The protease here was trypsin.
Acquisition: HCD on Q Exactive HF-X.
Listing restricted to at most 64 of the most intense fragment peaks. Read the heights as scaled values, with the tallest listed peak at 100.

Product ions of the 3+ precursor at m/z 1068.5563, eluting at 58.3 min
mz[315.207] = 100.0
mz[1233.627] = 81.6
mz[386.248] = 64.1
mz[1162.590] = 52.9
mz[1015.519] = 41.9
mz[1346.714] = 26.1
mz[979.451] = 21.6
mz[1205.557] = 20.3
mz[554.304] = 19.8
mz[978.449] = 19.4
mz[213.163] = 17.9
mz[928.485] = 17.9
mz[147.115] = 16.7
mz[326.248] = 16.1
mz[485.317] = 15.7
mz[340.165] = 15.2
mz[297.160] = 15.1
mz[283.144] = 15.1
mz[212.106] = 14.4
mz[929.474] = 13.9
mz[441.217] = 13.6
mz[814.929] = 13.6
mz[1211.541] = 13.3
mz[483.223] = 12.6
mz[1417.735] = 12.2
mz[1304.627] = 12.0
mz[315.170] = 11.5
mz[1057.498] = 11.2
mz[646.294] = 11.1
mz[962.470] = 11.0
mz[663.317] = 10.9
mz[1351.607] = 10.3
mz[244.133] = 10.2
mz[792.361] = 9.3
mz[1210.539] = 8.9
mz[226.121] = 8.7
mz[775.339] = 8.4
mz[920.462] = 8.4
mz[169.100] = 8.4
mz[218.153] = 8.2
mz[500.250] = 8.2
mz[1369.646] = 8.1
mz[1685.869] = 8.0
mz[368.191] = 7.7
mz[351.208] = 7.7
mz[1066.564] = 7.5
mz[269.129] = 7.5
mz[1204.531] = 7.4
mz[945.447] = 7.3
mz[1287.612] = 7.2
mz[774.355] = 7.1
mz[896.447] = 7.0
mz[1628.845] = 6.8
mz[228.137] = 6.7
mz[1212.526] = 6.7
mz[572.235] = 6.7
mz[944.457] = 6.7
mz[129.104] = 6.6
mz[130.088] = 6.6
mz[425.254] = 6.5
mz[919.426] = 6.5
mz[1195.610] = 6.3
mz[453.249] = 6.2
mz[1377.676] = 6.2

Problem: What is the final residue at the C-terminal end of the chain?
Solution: Lysine, i.e. K.

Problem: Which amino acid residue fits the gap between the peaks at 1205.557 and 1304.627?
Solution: The interval measures 99.070 and matches valine (V), residue mass 99.068.

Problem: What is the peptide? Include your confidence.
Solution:
1) AATAANYEGLNEVLTGPNAIAFSNDDVVAPAK, very likely, 90%

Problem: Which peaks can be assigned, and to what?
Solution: 129.104 (y1-H2O), 130.088 (y1-NH3), 147.115 (y1), 169.100 (int(AP)), 212.106 (int(PN)), 213.163 (int(VL)), 218.153 (y2), 226.121 (b3-H2O), 228.137 (int(LN)), 244.133 (b3), 269.129 (int(GPN)), 283.144 (int(PNA)), 297.160 (b4-H2O), 315.170 (b4), 315.207 (y3), 340.165 (int(GPNA)), 386.248 (y4), 483.223 (b6-NH3), 485.317 (y5), 500.250 (b6), 646.294 (b7-NH3), 663.317 (b7), 774.355 (b8-H2O), 775.339 (b8-NH3), 792.361 (b8), 814.929 (y16^2), 928.485 (y9), 944.457 (b10-H2O), 945.447 (b10-NH3), 962.470 (b10), 1015.519 (y10), 1162.590 (y11), 1205.557 (b12), 1233.627 (y12), 1287.612 (b13-NH3), 1304.627 (b13), 1346.714 (y13), 1628.845 (y16), 1685.869 (y17)